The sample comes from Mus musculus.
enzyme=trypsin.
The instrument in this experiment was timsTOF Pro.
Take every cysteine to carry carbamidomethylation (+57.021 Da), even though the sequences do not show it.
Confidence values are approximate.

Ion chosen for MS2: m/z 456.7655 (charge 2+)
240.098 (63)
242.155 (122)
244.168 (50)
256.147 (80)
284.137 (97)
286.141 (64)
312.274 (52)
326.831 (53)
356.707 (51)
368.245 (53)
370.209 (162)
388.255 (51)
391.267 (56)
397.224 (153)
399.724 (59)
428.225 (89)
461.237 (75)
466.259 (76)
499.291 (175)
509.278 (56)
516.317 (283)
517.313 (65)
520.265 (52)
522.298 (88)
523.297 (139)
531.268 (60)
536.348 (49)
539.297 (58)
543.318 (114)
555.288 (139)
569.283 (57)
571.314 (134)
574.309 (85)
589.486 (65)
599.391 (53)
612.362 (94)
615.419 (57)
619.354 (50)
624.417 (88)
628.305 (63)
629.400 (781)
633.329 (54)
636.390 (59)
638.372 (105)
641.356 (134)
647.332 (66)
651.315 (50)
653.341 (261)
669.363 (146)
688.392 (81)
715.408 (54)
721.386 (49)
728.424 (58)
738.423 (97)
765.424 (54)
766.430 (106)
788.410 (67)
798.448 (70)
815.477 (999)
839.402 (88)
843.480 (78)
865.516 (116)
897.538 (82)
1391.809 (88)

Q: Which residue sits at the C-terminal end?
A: Lysine, i.e. K.

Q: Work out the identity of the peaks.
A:
mz,ion
256.147,a(2)
284.137,b(2)
370.209,internal IQQ
388.255,y(3)
397.224,b(3)
399.724,y(6)-NH3²⁺
499.291,y(4)-NH3
516.317,y(4)
629.400,y(5)
653.341,b(5)
766.430,b(6)
798.448,y(6)-NH3
815.477,y(6)

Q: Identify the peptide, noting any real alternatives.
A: PWIQQLK 0.99

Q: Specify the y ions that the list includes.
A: y3, y4, y5 and y6.

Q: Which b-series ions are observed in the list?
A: b2, b3, b5 and b6.

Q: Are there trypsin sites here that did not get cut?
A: No missed sites.